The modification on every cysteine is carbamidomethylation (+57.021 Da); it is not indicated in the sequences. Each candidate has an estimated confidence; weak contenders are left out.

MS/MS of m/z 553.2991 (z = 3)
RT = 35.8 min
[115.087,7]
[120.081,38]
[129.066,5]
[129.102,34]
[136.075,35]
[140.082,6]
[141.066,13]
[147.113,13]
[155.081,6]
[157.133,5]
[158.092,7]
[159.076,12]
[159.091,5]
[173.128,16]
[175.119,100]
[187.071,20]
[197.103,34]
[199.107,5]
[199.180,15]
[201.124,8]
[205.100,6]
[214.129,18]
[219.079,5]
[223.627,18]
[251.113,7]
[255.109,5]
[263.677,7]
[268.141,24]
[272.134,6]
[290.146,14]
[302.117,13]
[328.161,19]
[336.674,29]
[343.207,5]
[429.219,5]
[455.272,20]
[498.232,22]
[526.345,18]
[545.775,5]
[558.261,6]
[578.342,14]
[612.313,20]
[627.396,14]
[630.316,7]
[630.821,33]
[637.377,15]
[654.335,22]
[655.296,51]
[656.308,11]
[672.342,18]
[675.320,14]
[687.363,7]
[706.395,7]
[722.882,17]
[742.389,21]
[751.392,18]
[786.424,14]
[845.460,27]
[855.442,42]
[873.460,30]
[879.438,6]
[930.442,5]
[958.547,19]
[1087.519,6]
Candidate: GRALGVTMSLPERDR
Estimated confidence: 99%
Mods: none; Formula: C68H120N24O22S; Calculated mass: 1656.8730 Da; Precursor mass error: +1.5 ppm; Intensity explained: 56%; Bonds covered: 10 of 14; Observed mass: 1656.875 Da; Residues the ladder does not order: G1-R2, V6-M8, P11-E12
Assignments: 158.092 y1-NH3; 173.128 internal-VT-CO; 175.119 y1; 197.103 b2-NH3; 201.124 internal-VT; 214.129 b2; 219.079 internal-MS; 223.627 y3^2+; 268.141 b3-NH3; 272.134 y2-H2O; 290.146 y2; 328.161 y5-NH3^2+; 336.674 y5^2+; 429.219 y3-NH3; 455.272 b5; 498.232 internal-PERD; 558.261 y4-NH3; 630.821 y11^2+; 637.377 b7-H2O; 654.335 y5-H2O; 672.342 y5; 687.363 y12^2+; 722.882 y13^2+; 742.389 b14^2+; 786.424 b8; 845.460 a9; 855.442 b9-H2O; 873.460 b9; 1087.519 y9-NH3

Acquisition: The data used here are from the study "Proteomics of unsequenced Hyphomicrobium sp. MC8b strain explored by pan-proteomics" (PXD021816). The analysed material came from Hyphomicrobium sp. MC8b. Differential label-free shotgun proteomics of the unsequenced dichloromethane-degrading bacterium Hyphomicrobium sp. MC8b grown with dichloromethane or methanol as sole carbon source (five biological replicates each in the study), searched against a pan-proteome database of 13 Hyphomicrobium genomes. The aim was to identify proteins needed for dichloromethane degradation, notably the DcmA dehalogenase. The digest was prepared with trypsin. The experiment used Q Exactive HF as its mass spectrometer.